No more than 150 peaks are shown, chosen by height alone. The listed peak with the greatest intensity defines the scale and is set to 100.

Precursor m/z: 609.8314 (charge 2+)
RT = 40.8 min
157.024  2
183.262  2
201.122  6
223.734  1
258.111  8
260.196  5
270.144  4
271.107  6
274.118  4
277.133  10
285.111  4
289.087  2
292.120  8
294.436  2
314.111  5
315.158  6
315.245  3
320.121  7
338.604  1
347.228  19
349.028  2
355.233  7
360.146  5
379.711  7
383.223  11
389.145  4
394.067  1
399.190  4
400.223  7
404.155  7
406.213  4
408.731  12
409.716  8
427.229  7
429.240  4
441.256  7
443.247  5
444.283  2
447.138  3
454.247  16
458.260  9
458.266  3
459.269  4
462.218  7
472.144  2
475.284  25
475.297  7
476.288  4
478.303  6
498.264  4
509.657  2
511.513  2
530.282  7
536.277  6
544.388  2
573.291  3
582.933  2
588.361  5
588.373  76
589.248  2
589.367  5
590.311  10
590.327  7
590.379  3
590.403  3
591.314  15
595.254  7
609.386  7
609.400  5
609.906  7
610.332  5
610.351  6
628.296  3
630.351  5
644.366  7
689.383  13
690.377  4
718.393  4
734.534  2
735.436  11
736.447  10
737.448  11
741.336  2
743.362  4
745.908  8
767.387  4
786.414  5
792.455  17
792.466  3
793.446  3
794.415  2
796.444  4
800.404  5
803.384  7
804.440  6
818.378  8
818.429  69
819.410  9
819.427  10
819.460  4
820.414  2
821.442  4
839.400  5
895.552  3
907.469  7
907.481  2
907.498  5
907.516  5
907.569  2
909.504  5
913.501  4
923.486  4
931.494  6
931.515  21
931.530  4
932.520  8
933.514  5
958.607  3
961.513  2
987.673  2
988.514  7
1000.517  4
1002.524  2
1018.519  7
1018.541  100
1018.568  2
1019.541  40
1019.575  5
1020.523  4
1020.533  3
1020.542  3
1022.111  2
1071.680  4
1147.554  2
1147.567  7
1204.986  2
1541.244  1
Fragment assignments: y9 = 1018.541, y7 = 818.429, y9 iso1 = 1019.541, y8 = 931.515, y3 = 347.228, y6 = 689.383, y5 = 590.311, y7 iso1 = 819.427, y8 iso1 = 932.520, y7++ = 409.716, b5 = 530.282, b2 = 201.122, LSIE internal = 443.247, y2 = 260.196, y8-H2O = 913.501, b3-H2O = 270.144, y5-NH3 = 573.291
Best match: SLSIEVQDSLK, fairly confident
Precursor mass error: -1.7 ppm; Cleavages seen: 7 of 10; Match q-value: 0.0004; Organism: Candidatus Lokiarchaeum; Order taken from the database: S1-L2, Q7-D8, L10-K11

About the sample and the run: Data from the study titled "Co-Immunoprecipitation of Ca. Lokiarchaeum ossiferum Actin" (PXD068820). Origin (species): Candidatus Lokiarchaeum ossiferum. Conditions of this sample: material: formaldehyde-crosslinked cell lysate; treatment: anti-Lokiactin antibody pull-down; extract: immunoprecipitation, on-bead digest. Digestion of the proteins employed trypsin. The data come from timsTOF HT.